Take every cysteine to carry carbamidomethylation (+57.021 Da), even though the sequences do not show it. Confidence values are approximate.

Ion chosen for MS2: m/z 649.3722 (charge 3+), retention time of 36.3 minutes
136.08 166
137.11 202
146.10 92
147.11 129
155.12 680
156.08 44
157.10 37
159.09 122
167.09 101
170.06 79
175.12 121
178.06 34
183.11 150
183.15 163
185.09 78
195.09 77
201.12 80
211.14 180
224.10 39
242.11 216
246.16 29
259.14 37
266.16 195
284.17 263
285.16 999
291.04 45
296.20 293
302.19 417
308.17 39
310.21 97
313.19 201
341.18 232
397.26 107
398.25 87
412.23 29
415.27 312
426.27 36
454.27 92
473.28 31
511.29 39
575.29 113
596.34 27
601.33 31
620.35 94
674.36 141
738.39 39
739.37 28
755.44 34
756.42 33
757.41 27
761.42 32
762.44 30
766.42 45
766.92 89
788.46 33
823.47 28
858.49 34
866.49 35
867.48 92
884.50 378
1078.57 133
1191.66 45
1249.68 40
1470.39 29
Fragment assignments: 136.08 imm. Y, 146.10 a1, 147.11 y1, 157.10 int(GV), 167.09 int(GH-CO), 183.15 int(LP-CO), 185.09 int(PS), 195.09 int(GH), 211.14 int(LP), 224.10 int(PSG-H2O), 242.11 int(PSG), 266.16 y2-H2O, 284.17 y2, 285.16 b2-NH3, 302.19 b2, 308.17 int(IGH), 310.21 int(PIV), 341.18 int(PSGV), 397.26 b3-H2O, 398.25 b3-NH3, 412.23 y3, 415.27 b3, 426.27 int(KLPS), 454.27 b9-H2O++, 511.29 y8++, 575.29 y4, 596.34 y10++, 601.33 int(PIVYQ), 674.36 y5, 738.39 int(PIVYQH), 755.44 b7, 757.41 y14-H2O++, 766.42 y14++, 823.47 b15-NH3++, 867.48 y7-NH3, 884.50 y7, 1078.57 y9, 1191.66 y10
First choice: [+26.0157]-FKLPSGVIGHPIVYQHK
Match confidence: 0.80
Neutral mass: 1945.095 Da

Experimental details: Experimental condition: organism: bioreactor microbial community (Methylocystis, Pseudoxanthomonas, Meiothermus); treatment: methane with selenate as electron acceptor. Digested with trypsin. Fragmentation by HCD; spectra measured on Q Exactive Plus.